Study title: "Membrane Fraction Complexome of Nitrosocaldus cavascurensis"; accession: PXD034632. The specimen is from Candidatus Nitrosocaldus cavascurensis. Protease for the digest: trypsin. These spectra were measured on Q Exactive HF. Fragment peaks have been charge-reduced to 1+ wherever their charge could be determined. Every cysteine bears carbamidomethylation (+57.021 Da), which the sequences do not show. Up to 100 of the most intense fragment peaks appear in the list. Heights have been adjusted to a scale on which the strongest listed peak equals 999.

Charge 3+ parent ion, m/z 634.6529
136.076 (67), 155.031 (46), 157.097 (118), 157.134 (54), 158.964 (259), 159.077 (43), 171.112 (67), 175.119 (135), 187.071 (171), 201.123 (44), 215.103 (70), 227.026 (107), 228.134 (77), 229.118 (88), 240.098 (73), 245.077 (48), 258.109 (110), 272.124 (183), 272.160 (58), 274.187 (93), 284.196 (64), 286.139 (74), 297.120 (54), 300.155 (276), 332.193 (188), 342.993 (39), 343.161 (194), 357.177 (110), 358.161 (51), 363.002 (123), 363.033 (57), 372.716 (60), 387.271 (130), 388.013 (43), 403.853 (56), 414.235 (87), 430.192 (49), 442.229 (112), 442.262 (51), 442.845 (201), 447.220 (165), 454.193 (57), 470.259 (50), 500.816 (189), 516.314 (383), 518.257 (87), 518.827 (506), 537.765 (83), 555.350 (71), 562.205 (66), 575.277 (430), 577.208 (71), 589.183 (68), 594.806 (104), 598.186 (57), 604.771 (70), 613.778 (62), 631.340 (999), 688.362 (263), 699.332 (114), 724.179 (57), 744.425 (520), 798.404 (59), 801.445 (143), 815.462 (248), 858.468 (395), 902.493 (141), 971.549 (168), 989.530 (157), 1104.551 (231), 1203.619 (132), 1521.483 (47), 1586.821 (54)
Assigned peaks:
- y1 +R, 175.119
- y2 +V, 274.187
- y3 +I, 387.271
- y4 +E, 516.314
- y5 +D, 631.340
- y6 +I, 744.425
- y6^2+, 372.716
- y7 +A, 815.462
- y8 +S, 902.493
- y9 +S, 989.530
- y10 +D, 1104.551
- y11 +V, 1203.619
- b2 +GV, 157.097
- b3 +D, 272.124
- b4 +A, 343.161
- b5 +V, 442.229
- b7 +EQ, 699.332
- b8 +V, 798.404
- a5, 414.235
- int. SAI, 272.160
- int. VDA, 286.139
- int. AVE, 300.155
- int. VEQ, 357.177
- int. IDE, 358.161
- int. QVDS, 430.192
Putative IDs:
1) GVDAVEQVDSSAIDEIVR	99%
Modifications: none | Matched intensity: 46% | Backbone bonds with an ion: 15 of 17 | Protein: Uncharacterized protein (NCAV_0976, A0A2K5AR74) | Species: Candidatus Nitrosocaldus | Order not fixed by the main ion series: G1-V2, E6-Q7